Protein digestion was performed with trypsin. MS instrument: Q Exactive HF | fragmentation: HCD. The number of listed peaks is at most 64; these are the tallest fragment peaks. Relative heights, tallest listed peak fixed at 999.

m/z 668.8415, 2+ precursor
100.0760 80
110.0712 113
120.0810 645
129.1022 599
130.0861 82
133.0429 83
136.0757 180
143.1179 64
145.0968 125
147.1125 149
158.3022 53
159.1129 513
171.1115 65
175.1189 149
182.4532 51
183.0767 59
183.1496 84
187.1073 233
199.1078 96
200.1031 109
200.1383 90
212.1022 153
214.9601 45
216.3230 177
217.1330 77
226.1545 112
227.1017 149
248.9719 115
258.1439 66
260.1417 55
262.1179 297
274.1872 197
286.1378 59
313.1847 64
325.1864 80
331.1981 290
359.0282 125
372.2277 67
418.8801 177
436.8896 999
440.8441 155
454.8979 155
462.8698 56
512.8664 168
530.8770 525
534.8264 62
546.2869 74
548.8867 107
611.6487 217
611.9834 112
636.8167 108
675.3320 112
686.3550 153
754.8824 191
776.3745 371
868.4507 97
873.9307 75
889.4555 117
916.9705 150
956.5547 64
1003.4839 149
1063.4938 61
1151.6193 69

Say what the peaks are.
120.0810 is imm F, 129.1022 is y(1)-H2O, 130.0861 is y(1)-NH3, 147.1125 is y(1), 159.1129 is a(2), 187.1073 is b(2), 286.1378 is internal TPS, 313.1847 is y(3)-H2O, 331.1981 is y(3), 546.2869 is y(5), 675.3320 is y(6), 776.3745 is y(7), 889.4555 is y(8)

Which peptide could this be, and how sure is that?
SVFNITENTPSK, 99%

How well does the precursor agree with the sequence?
A theoretical m/z of 668.8408 puts the error at +1.0 ppm.

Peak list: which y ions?
y1, y3, y5, y6, y7 and y8.

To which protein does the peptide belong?
fructose-bisphosphate aldolase (H312_01178, A0A059F2B3), residues 143 to 154.

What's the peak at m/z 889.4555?
The peak at m/z 889.4555 is the ion y(8), which here means the last 8 residues (ITENTPSK), charge 1+.